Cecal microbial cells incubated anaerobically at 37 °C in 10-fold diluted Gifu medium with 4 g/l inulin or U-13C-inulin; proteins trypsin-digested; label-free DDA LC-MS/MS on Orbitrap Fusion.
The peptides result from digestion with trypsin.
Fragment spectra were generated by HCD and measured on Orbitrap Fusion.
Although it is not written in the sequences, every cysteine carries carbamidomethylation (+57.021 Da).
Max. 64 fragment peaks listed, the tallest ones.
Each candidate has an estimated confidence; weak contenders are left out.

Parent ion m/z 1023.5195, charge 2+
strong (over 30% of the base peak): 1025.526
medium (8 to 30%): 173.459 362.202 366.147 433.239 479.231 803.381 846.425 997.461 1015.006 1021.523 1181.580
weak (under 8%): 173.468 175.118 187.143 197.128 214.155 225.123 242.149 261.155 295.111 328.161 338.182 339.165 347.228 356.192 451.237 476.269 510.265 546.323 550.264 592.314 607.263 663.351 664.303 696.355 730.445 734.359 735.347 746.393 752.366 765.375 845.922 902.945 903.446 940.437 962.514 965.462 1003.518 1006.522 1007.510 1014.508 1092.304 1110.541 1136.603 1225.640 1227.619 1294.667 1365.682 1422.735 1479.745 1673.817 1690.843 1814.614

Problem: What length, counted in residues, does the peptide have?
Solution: 21 residues.

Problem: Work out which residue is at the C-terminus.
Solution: Arginine (R).

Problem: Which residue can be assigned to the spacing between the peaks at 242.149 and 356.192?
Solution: Taking the difference yields 114.043, in agreement with asparagine (N), residue mass 114.043.

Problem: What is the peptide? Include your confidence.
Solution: {"QLNPNGGAIALGHPVGASGCR": "near certain, 99%"}

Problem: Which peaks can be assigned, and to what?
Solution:
- 803.381: y8
- 997.461: y10
- 1181.580: y12
- 1015.006: parent-NH3(2+)
- 846.425: y18(2+)+i
- 1690.843: y18
- 845.922: y18(2+)
- 1110.541: y11
- 607.263: y6
- 940.437: y9
- 1014.508: parent-H2O(2+)
- 1294.667: y13
- 903.446: y19(2+)+i
- 550.264: b5-NH3
- 242.149: b2
- 1422.735: y15
- 175.118: y1
- 902.945: y19(2+)
- 338.182: b3-H2O
- 735.347: b8-NH3
- 664.303: b7-NH3
- 225.123: b2-NH3
- 339.165: b3-NH3
- 510.265: internal PNGGAI
- 1479.745: y16
- 214.155: a2
- 356.192: b3
- 1673.817: y18-NH3
- 1225.640: b13-H2O
- 734.359: b8-H2O
- 752.366: b8

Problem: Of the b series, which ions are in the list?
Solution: b2, b3 and b8.

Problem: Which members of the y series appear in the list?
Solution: y1, y6, y8, y9, y10, y11, y12, y13, y15, y16, y18 and y19.

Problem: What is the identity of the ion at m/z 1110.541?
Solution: m/z 1110.541 is due to y11, that is, the last 11 residues (LGHPVGASGCR), charge 1+.

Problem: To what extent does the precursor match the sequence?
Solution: +1.0 ppm, based on a calculated m/z of 1023.5185.